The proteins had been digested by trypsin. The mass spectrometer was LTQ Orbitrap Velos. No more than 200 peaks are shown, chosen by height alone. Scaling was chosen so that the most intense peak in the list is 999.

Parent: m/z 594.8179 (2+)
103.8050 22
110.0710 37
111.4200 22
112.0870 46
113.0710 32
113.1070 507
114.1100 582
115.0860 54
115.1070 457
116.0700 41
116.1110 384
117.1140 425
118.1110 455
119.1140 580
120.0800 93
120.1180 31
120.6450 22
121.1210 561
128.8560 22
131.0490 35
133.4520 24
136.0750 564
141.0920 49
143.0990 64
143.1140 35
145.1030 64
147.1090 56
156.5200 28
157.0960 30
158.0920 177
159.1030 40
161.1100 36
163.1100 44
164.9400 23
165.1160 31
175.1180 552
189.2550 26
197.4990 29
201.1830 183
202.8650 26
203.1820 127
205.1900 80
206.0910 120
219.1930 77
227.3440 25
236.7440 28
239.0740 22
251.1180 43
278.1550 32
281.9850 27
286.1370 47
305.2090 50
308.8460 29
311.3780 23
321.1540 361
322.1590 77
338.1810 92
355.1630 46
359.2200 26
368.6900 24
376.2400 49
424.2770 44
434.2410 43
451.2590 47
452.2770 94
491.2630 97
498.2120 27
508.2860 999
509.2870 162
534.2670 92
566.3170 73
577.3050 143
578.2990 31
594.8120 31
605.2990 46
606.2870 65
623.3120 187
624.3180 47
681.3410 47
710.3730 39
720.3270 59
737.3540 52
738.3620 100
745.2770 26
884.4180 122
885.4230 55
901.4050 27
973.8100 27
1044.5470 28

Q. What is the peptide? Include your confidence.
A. [+304.2054]-FNN[+0.9840]GLYR, very strong

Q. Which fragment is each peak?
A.
175.1180 y1 +R
338.1810 y2 +Y
451.2590 y3 +L
508.2860 y4 +G
623.3120 y5 +N[+0.9840]
737.3540 y6 +N
452.2770 b1 +[+304.2054]-F
566.3170 b2 +N
681.3410 b3 +N[+0.9840]
738.3620 b4 +G
158.0920 y1-NH3
321.1540 y2-NH3
434.2410 y3-NH3
491.2630 y4-NH3
606.2870 y5-NH3
720.3270 y6-NH3
424.2770 a1
710.3730 a4
594.8120 p^2
286.1370 internal N[+0.9840]GL
112.0870 Imm-R-NH3
136.0750 Imm-Y
305.2090 tag ion
113.1070 reporter ion
114.1100 reporter ion
115.1070 reporter ion
116.1110 reporter ion
117.1140 reporter ion
118.1110 reporter ion
119.1140 reporter ion
120.1180 reporter ion
121.1210 reporter ion
322.1590 y2-NH3 isotope
509.2870 y4 isotope
624.3180 y5 isotope

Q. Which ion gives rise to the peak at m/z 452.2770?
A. What appears at m/z 452.2770 is b1, namely the first residue (F), charge 1+.

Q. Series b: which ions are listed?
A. b1, b2, b3 and b4.

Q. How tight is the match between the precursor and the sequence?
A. Calculated m/z 594.8194 implies an error of -2.5 ppm.

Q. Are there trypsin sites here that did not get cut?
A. Missed cleavages: none.